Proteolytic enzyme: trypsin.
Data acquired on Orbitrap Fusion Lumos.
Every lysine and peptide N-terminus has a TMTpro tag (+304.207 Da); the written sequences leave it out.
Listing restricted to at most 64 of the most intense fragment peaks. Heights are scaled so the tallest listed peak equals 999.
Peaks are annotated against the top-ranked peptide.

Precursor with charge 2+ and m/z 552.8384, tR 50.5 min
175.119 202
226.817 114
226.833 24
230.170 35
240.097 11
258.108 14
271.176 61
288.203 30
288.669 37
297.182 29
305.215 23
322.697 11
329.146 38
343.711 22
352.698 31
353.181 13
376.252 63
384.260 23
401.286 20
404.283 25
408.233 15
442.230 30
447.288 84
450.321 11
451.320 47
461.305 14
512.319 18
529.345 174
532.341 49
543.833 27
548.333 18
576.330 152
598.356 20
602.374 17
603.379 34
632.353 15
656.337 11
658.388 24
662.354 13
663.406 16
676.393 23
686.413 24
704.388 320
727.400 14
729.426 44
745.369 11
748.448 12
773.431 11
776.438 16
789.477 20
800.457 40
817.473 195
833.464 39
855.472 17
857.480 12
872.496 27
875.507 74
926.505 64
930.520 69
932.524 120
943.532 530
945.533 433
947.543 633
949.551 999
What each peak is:
175.119 y1 +R
288.203 y2 +I
401.286 y3 +L
529.345 y4 +Q
658.388 y5 +E
729.426 y6 +A
376.252 b1 +A
447.288 b2 +A
576.330 b3 +E
704.388 b4 +Q
817.473 b5 +L
271.176 y2-NH3
384.260 y3-NH3
512.319 y4-NH3
548.333 a3
676.393 a4
789.477 a5
543.833 precursor-H2O^2
329.146 internal-AEQ
442.230 internal-AEQL
305.215 whole tag
Sequences that fit:
1) AAEQLIR, 85%
2) AAEQLLR, 10%
Theoretical neutral mass: 1103.6623 Da; Bond coverage: 6 of 6; Precursor neutral mass: 1103.662 Da
Further peaks fit a co-eluting peptide: VGAATEVEM[Oxidation]K [z=3] - y1 451.320, b2 461.305, b3 532.341, y2 598.356, b4 603.379, y3 727.400, b6 833.464